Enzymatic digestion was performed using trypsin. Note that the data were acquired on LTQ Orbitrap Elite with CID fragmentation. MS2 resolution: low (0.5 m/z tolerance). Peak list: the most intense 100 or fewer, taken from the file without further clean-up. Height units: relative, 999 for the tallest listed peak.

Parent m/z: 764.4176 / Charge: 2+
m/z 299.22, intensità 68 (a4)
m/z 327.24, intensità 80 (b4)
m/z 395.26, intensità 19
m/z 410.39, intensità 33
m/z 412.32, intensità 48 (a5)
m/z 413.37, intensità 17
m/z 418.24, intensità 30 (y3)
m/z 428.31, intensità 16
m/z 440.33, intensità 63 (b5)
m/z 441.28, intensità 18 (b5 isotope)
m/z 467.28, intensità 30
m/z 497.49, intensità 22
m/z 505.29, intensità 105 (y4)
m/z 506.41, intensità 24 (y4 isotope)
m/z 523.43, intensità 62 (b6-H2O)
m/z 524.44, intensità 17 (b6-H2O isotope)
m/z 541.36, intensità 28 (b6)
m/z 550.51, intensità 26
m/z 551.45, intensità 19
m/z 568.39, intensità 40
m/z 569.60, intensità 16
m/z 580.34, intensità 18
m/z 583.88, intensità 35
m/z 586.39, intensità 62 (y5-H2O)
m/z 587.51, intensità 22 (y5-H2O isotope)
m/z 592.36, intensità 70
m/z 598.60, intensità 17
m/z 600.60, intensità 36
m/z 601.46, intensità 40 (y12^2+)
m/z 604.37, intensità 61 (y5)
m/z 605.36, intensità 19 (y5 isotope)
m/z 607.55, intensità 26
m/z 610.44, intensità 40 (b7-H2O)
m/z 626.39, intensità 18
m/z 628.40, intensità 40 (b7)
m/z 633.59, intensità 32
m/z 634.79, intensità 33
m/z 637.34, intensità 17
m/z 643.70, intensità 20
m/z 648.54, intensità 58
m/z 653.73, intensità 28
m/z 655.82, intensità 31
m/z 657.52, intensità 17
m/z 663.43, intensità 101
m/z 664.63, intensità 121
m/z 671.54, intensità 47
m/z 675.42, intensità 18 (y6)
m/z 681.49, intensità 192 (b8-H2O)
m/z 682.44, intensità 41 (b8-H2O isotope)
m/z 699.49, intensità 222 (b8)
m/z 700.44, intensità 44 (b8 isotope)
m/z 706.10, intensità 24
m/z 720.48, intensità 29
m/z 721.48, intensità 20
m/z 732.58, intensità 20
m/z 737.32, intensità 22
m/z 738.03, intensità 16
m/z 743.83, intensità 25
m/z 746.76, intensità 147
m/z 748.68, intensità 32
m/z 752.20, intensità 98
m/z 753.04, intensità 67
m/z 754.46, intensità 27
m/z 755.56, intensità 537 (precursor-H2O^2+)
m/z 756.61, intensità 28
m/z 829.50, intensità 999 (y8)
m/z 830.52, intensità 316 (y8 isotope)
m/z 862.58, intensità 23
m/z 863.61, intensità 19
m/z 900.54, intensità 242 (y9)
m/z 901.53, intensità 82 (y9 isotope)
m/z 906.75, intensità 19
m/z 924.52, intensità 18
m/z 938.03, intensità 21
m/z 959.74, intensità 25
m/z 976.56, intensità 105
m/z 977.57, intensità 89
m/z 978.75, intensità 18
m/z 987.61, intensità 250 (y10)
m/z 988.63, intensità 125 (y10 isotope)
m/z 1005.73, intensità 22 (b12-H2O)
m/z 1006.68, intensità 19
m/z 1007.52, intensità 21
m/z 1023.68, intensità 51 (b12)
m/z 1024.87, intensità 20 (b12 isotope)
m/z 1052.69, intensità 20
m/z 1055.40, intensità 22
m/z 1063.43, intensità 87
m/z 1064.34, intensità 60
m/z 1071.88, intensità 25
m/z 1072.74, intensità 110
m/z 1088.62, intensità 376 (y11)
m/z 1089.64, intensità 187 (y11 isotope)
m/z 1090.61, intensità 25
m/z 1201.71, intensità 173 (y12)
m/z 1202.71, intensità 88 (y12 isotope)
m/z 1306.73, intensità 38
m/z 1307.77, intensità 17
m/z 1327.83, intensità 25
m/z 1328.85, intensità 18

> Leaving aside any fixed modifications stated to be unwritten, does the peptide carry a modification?
Modifications to report: none.

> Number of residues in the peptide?
A total of 16 residues.

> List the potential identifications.
LGGVITSAPGAVSWGR (confidence 0.99)

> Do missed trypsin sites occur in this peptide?
No, none.

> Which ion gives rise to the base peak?
For m/z 829.50, the assignment is y8: the last 8 residues (PGAVSWGR), charge 1+.

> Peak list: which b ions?
b4, b5, b6, b7, b8 and b12.

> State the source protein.
PLL-like beta propeller domain-containing protein (HNR31_000957, A0A7V9Z505), residues 282 to 297.